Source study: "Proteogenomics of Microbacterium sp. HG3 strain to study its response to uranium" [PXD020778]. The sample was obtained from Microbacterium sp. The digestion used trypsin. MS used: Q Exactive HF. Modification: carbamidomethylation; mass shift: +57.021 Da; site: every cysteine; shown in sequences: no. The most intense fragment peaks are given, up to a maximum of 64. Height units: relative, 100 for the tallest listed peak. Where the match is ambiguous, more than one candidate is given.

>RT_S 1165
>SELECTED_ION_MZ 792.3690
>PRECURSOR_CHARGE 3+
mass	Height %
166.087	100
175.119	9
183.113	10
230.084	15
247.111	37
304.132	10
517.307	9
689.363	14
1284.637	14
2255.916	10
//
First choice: VM[Oxidation]GAADDAGSSLSGAGSHVGDVKDR (90%)
Formula: C94H155N31O39S; Error: +1.4 ppm; Intensity explained: 45%; Backbone bonds with an ion: 6 of 24; Order not fixed by the main ion series: V1-M2, A4-L12, S13-V19, G20-D21, V22-D24
Annotation: {"b2": 247.11, "y13": 1284.64, "y6": 689.36, "b2-CH4SO": 183.11, "b3": 304.13, "y4": 517.31, "y1": 175.12}